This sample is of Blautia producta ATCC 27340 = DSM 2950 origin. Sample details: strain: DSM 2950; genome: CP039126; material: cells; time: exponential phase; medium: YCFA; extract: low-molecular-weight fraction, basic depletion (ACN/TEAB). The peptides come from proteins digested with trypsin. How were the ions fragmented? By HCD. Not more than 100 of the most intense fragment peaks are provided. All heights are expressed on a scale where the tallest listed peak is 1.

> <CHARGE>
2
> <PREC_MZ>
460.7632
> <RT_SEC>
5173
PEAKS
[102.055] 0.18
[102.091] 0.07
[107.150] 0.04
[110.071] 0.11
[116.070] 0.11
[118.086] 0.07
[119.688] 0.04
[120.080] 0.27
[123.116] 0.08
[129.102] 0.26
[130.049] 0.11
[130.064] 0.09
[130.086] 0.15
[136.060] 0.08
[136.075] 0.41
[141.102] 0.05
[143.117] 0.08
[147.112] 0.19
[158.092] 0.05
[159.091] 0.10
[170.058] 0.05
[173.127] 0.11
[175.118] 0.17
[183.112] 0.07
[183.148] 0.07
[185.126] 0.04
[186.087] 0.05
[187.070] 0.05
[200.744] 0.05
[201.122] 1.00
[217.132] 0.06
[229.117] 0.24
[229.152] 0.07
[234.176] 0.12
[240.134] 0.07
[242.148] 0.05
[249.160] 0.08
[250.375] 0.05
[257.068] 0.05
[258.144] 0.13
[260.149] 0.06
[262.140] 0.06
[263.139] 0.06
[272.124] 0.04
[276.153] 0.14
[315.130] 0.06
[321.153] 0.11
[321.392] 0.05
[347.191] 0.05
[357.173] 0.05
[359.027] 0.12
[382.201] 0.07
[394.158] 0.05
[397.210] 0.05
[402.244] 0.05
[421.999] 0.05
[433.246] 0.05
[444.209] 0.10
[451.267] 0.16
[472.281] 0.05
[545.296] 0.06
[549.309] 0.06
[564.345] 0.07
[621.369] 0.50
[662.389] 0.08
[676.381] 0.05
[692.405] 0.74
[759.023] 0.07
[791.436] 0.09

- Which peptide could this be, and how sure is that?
  DLAGILYR
How sure: 0.98

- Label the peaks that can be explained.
  * 136.08 = imm. Y
* 158.09 = y1-17
* 175.12 = y1
* 185.13 = internal-LA
* 201.12 = a2
* 229.12 = b2
* 242.15 = internal-LAG
* 321.15 = y2-17
* 357.17 = b4
* 451.27 = y3
* 564.35 = y4
* 621.37 = y5
* 692.41 = y6

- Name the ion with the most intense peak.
  At m/z 201.122 the ion is a2, which denotes the first 2 residues (DL), charge 1+, minus CO.

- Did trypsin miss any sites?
  The peptide contains none.

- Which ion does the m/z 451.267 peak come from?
  Ion y3 is the peak at m/z 451.267: the last 3 residues (LYR), charge 1+.

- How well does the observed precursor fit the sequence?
  m/z (calc) = 460.7636; error = -0.9 ppm.